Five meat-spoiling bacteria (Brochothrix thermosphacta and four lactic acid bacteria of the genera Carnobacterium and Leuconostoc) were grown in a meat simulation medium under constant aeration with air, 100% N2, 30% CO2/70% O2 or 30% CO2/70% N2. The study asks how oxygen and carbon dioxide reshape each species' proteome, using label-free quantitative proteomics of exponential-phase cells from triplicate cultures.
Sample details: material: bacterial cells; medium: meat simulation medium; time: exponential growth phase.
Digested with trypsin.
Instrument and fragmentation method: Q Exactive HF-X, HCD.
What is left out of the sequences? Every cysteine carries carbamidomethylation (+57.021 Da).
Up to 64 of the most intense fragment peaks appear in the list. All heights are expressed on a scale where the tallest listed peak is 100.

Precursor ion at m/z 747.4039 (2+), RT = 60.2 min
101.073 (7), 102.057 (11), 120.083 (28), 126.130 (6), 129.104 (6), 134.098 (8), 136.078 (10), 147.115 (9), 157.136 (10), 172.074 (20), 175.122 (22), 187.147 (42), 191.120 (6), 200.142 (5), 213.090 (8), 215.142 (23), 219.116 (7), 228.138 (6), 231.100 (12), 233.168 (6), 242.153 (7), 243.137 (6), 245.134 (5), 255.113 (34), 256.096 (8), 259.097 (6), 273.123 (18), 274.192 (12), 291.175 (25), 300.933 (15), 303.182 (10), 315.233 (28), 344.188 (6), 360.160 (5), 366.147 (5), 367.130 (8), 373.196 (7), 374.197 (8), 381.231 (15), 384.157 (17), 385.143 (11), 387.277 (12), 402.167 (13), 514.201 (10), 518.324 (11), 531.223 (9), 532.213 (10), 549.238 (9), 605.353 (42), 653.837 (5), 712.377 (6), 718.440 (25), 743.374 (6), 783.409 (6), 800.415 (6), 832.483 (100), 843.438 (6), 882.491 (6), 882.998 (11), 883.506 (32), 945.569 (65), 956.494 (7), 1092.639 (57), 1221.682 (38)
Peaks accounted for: 175.12 y1+ +R, 274.19 y2+ +V, 387.28 y3+ +I, 518.32 y4+ +M, 605.35 y5+ +S, 718.44 y6+ +L, 832.48 y7+ +N, 945.57 y8+ +I, 1092.64 y9+ +F, 1221.68 y10+ +E, 172.07 b2+ +NG, 273.12 b3+ +T, 402.17 b4+ +E, 549.24 b5+ +F, 255.11 b3-H2O+, 256.10 b3-NH3+, 384.16 b4-H2O+, 385.14 b4-NH3+, 531.22 b5-H2O+, 532.21 b5-NH3+, 200.14 int(IN-CO), 213.09 int(TE-H2O), 228.14 int(IN), 231.10 int(TE), 245.13 int(MI), 102.06 imm. E, 120.08 imm. F
Best hit: NGTEFINLSMIVR 99%
PTMs: none | Molecular formula: C65H108N18O20S | Calculated mass: 1492.7708 Da | Mass error: +15.0 ppm | Protein match: DUF669 domain-containing protein (CNY62_02560, A0A291C159) | Taxon: Brochothrix thermosphacta | Neutral mass: 1492.793 Da | Order taken from the database: N1-G2
Likely interfering peptide: TLEEPPSNVIFILATTEPHK, 3+, precursor 746.08. Ions: 147.12 y1+, 215.14 b2+, 344.19 b3+, 381.23 y3+, 712.38 y6+, 783.41 y7+